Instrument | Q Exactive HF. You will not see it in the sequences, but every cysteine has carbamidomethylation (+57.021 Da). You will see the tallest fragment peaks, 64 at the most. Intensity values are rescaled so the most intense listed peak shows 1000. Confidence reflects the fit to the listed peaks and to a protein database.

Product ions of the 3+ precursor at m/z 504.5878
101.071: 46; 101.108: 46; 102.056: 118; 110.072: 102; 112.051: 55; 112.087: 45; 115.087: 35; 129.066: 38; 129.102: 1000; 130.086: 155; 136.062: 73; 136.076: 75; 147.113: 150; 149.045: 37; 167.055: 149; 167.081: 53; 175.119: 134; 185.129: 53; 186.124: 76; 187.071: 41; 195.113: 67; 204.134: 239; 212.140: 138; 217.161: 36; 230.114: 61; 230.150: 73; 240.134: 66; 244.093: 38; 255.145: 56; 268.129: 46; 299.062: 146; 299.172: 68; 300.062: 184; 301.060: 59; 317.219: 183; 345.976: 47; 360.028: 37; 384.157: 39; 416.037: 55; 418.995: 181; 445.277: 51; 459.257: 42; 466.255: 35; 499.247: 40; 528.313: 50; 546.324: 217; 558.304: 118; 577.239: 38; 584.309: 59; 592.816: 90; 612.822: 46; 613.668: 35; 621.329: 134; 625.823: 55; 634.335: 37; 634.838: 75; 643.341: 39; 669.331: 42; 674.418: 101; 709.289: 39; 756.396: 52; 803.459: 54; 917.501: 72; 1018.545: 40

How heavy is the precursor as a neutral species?
Take the m/z, subtract 1.00728, multiply what remains by 3, and you get 1510.742 Da.

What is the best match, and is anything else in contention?
KTS[Phospho]PTNEKTQLGK (prob. 99%)

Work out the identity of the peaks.
y1 147.113, y2 204.134, y3 317.219, y4 445.277, y5 546.324, y6 674.418, y7 803.459, y8 917.501, y8^2 459.257, y9 1018.545, y10^2 558.304, b2 230.150, b6 709.289, y1-H2O 129.102, y1-NH3 130.086, y2-H2O 186.124, y5-H2O 528.313, y11-H3PO4^2 592.816, y12-H3PO4^2 643.341, b2-H2O 212.140, b3-H3PO4 299.172, b5-H2O 577.239, b12-H3PO4^2 634.335, a1 101.108, imm Q 101.071, imm E 102.056

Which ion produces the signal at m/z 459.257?
The ion y8^2 accounts for m/z 459.257: the last 8 residues (NEKTQLGK), charge 2+.

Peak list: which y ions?
y1, y2, y3, y4, y5, y6, y7, y8, y9 and y10.

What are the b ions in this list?
b2 and b6.